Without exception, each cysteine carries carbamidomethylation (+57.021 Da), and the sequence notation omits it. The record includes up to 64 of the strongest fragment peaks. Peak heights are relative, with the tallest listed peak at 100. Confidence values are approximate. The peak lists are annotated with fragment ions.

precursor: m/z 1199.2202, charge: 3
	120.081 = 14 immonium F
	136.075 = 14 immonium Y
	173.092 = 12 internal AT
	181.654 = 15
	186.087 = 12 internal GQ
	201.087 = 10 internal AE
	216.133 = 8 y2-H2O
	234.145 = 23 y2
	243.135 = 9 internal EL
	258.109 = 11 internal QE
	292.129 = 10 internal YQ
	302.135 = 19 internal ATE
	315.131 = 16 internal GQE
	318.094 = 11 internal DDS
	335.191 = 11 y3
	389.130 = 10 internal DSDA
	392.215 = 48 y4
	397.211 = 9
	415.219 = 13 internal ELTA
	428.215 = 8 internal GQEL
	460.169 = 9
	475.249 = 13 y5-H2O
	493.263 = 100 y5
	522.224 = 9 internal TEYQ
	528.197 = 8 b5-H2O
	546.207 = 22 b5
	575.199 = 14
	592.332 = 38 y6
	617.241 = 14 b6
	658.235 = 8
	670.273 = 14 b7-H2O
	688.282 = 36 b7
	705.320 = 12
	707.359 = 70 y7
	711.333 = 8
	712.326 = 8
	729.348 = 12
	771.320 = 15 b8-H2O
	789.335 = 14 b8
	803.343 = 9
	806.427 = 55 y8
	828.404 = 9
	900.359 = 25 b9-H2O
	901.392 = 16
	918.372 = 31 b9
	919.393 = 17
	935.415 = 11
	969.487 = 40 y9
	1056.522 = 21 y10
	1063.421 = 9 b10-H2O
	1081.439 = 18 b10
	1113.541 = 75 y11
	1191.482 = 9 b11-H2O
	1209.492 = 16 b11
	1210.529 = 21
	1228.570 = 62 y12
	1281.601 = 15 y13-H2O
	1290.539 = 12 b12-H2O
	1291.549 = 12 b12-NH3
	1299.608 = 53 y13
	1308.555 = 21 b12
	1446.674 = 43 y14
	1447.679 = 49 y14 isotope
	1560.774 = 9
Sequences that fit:
  LDDSDAATEYQVGQELTAEIFADGSYVDVTGTSK | firm
Elemental formula: C154H235N37O62
Cleavages seen: 21 of 33
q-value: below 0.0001
Source protein: Large ribosomal subunit protein uL3 (rplC, P9WH87)
Precursor neutral mass: 3594.639 Da
Residues whose order the peaks leave open: L1-D5, G13-I20, S33-K34

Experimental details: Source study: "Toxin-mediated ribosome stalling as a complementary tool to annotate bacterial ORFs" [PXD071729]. Sample organism: Mycobacterium tuberculosis H37Rv. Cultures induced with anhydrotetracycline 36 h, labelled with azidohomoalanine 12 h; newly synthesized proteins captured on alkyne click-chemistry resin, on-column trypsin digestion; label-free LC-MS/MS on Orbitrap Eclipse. The protein sample was treated with trypsin for digestion. What were the spectra measured on? Orbitrap Eclipse.